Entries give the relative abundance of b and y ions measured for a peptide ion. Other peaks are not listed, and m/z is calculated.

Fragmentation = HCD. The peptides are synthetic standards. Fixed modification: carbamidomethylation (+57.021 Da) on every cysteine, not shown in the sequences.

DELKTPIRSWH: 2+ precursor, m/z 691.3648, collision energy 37
156.077 ... 769 <y1>
245.077 ... 749 <b2>
342.156 ... 30 <y2>
358.161 ... 80 <b3>
398.217 ... 80 <y6^2>
429.188 ... 50 <y3>
448.741 ... 50 <y7^2>
512.788 ... 50 <y8^2>
569.330 ... 50 <y9^2>
585.289 ... 60 <y4>
587.304 ... 110 <b5>
698.373 ... 30 <y5>
795.426 ... 999 <y6>
896.474 ... 609 <y7>
1024.569 ... 230 <y8>
1137.653 ... 50 <y9>
1226.653 ... 30 <b10>

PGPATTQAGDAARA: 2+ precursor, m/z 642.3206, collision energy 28
155.081 ... 150 <b2>
252.134 ... 100 <b3>
317.193 ... 90 <y3>
323.171 ... 260 <b4>
388.230 ... 639 <y4>
424.219 ... 110 <b5>
503.257 ... 30 <y5>
525.267 ... 40 <b6>
560.279 ... 260 <y6>
565.283 ... 999 <y12^2>
593.794 ... 340 <y13^2>
597.797 ... 160 <b13^2>
631.316 ... 260 <y7>
653.325 ... 90 <b7>
724.362 ... 80 <b8>
759.374 ... 170 <y8>
860.422 ... 360 <y9>
896.411 ... 330 <b10>
961.470 ... 410 <y10>
967.448 ... 40 <b11>
1032.507 ... 80 <y11>
1129.560 ... 110 <y12>
1186.581 ... 110 <y13>

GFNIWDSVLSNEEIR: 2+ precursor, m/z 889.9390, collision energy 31
175.119 ... 120 <y1>
205.097 ... 250 <b2>
288.203 ... 140 <y2>
319.140 ... 999 <b3>
417.246 ... 80 <y3>
432.224 ... 250 <b4>
546.288 ... 50 <y4>
618.303 ... 100 <b5>
660.331 ... 120 <y5>
733.330 ... 30 <b6>
747.363 ... 440 <y6>
820.362 ... 20 <b7>
860.447 ... 480 <y7>
919.431 ... 20 <b8>
959.516 ... 130 <y8>
1046.548 ... 340 <y9>
1161.575 ... 509 <y10>
1347.654 ... 669 <y11>
1460.738 ... 50 <y12>

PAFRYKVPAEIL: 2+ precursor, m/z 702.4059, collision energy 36
132.102 ... 120 <y1>
169.097 ... 779 <b2>
245.186 ... 200 <y2>
316.166 ... 30 <b3>
374.229 ... 20 <y3>
382.216 ... 50 <b6^2>
431.750 ... 180 <b7^2>
445.266 ... 20 <y4>
466.776 ... 40 <y8^2>
472.267 ... 190 <b4>
480.277 ... 110 <b8^2>
515.795 ... 150 <b9^2>
542.318 ... 110 <y5>
580.317 ... 430 <b10^2>
635.330 ... 90 <b5>
636.859 ... 60 <b11^2>
641.387 ... 20 <y6>
763.425 ... 739 <b6>
862.493 ... 999 <b7>
959.546 ... 30 <b8>
1030.583 ... 140 <b9>
1159.626 ... 539 <b10>
1235.715 ... 30 <y10>
1306.752 ... 30 <y11>

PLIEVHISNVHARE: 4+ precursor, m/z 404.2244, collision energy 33
148.060 ... 30 <y1>
211.144 ... 460 <b2>
256.632 ... 360 <y4^2>
304.162 ... 110 <y2>
306.167 ... 100 <y5^2>
324.228 ... 130 <b3>
345.203 ... 130 <b6^2>
354.853 ... 440 <y9^3>
363.188 ... 70 <y6^2>
375.199 ... 869 <y3>
387.876 ... 130 <y10^3>
401.745 ... 30 <b7^2>
406.704 ... 340 <y7^2>
430.890 ... 60 <y11^3>
445.261 ... 50 <b8^2>
453.271 ... 240 <b4>
463.246 ... 280 <y8^2>
468.585 ... 110 <y12^3>
502.282 ... 40 <b9^2>
506.279 ... 40 <y13^3>
512.258 ... 839 <y4>
531.776 ... 849 <y9^2>
552.339 ... 80 <b5>
581.310 ... 220 <y10^2>
611.326 ... 150 <y5>
645.831 ... 190 <y11^2>
689.398 ... 60 <b6>
702.373 ... 100 <y12^2>
725.369 ... 200 <y6>
802.482 ... 10 <b7>
812.401 ... 999 <y7>
889.514 ... 20 <b8>
925.485 ... 500 <y8>
1062.544 ... 70 <y9>
1161.612 ... 10 <y10>

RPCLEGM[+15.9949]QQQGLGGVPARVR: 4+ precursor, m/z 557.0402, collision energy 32
175.119 ... 80 <y1>
254.161 ... 100 <b2>
299.693 ... 100 <y5^2>
357.174 ... 80 <b6^2>
377.738 ... 50 <y7^2>
406.248 ... 400 <y8^2>
414.192 ... 60 <b3>
430.691 ... 120 <b7^2>
462.791 ... 170 <y9^2>
491.301 ... 999 <y10^2>
494.721 ... 90 <b8^2>
527.276 ... 150 <b4>
555.331 ... 969 <y11^2>
558.750 ... 80 <b9^2>
598.378 ... 100 <y5>
619.360 ... 360 <y12^2>
622.779 ... 50 <b10^2>
651.290 ... 30 <b11^2>
656.318 ... 250 <b5>
683.389 ... 140 <y13^2>
713.340 ... 390 <b6>
756.907 ... 20 <y14^2>
785.418 ... 30 <y15^2>
811.490 ... 20 <y8>
860.375 ... 240 <b7>
988.434 ... 90 <b8>
1116.492 ... 20 <b9>

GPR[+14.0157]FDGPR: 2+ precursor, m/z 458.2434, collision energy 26
155.081 ... 20 <b2>
175.119 ... 70 <y1>
325.198 ... 10 <b3>
329.193 ... 969 <y3>
371.188 ... 10 <b7^2>
444.220 ... 20 <y4>
587.294 ... 999 <b5>
591.289 ... 90 <y5>
644.315 ... 70 <b6>
741.368 ... 40 <b7>

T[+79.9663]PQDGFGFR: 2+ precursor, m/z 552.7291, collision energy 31
175.119 ... 190 <y1>
322.187 ... 30 <y2>
379.209 ... 170 <y3>
413.696 ... 30 <y7^2>
462.222 ... 719 <y8^2>
526.277 ... 80 <y4>
583.299 ... 569 <y5>
698.326 ... 999 <y6>
826.384 ... 420 <y7>
923.437 ... 599 <y8>

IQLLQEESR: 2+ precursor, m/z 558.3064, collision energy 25
175.119 ... 10 <y1>
242.150 ... 669 <b2>
262.151 ... 60 <y2>
355.234 ... 260 <b3>
381.193 ... 10 <y6^2>
391.194 ... 40 <y3>
437.735 ... 20 <y7^2>
468.318 ... 50 <b4>
501.764 ... 120 <y8^2>
520.236 ... 100 <y4>
596.377 ... 20 <b5>
648.295 ... 280 <y5>
761.379 ... 390 <y6>
874.463 ... 999 <y7>
1002.521 ... 60 <y8>

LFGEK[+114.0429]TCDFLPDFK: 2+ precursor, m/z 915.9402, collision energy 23
147.113 ... 30 <y1>
261.160 ... 60 <b2>
294.181 ... 310 <y2>
318.181 ... 20 <b3>
409.208 ... 40 <y3>
447.224 ... 50 <b4>
506.261 ... 999 <y4>
619.345 ... 120 <y5>
689.362 ... 190 <b5>
692.832 ... 70 <y10^2>
757.353 ... 40 <y11^2>
766.413 ... 110 <y6>
785.864 ... 559 <y12^2>
790.409 ... 110 <b6>
842.887 ... 30 <b13^2>
859.398 ... 310 <y13^2>
881.440 ... 50 <y7>
950.440 ... 30 <b7>
1041.471 ... 110 <y8>
1065.467 ... 150 <b8>
1142.519 ... 220 <y9>
1212.535 ... 100 <b9>
1325.620 ... 559 <b10>
1384.657 ... 90 <y10>
1422.672 ... 20 <b11>
1537.699 ... 90 <b12>
1570.721 ... 70 <y12>

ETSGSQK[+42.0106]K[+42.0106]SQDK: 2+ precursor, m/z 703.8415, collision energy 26
147.113 ... 130 <y1>
231.098 ... 130 <b2>
262.140 ... 290 <y2>
318.130 ... 30 <b3>
375.151 ... 20 <b4>
390.198 ... 180 <y3>
409.224 ... 10 <y6^2>
462.183 ... 30 <b5>
473.254 ... 110 <y7^2>
477.230 ... 999 <y4>
516.770 ... 160 <y8^2>
545.280 ... 170 <y9^2>
588.796 ... 789 <y10^2>
590.242 ... 40 <b6>
639.320 ... 120 <y11^2>
647.336 ... 759 <y5>
760.347 ... 70 <b7>
817.441 ... 629 <y6>
930.453 ... 100 <b8>
945.500 ... 300 <y7>
1017.485 ... 10 <b9>
1032.532 ... 230 <y8>
1089.553 ... 290 <y9>
1145.543 ... 10 <b10>
1176.585 ... 320 <y10>
1260.570 ... 10 <b11>

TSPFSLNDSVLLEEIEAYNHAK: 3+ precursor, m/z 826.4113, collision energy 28
147.113 ... 89 <y1>
189.087 ... 311 <b2>
218.150 ... 111 <y2>
286.140 ... 22 <b3>
352.180 ... 44 <y6^2>
355.209 ... 200 <y3>
416.701 ... 55 <y7^2>
433.208 ... 44 <b4>
469.252 ... 300 <y4>
473.243 ... 133 <y8^2>
520.240 ... 22 <b5>
537.764 ... 78 <y9^2>
602.286 ... 122 <y10^2>
632.315 ... 411 <y5>
633.324 ... 155 <b6>
658.828 ... 122 <y11^2>
703.352 ... 677 <y6>
715.370 ... 100 <y12^2>
764.904 ... 33 <y13^2>
808.420 ... 89 <y14^2>
832.395 ... 999 <y7>
865.933 ... 55 <y15^2>
922.955 ... 166 <y16^2>
945.479 ... 522 <y8>
949.426 ... 11 <b9>
979.497 ... 122 <y17^2>
1023.013 ... 377 <y18^2>
1048.495 ... 33 <b10>
1074.521 ... 455 <y9>
1096.547 ... 144 <y19^2>
1145.073 ... 244 <y20^2>
1161.579 ... 33 <b11>
1188.589 ... 22 <y21^2>
1203.564 ... 555 <y10>
1316.648 ... 322 <y11>
1429.732 ... 244 <y12>
1528.801 ... 33 <y13>
1615.833 ... 33 <y14>
1730.859 ... 11 <y15>
1844.902 ... 11 <y16>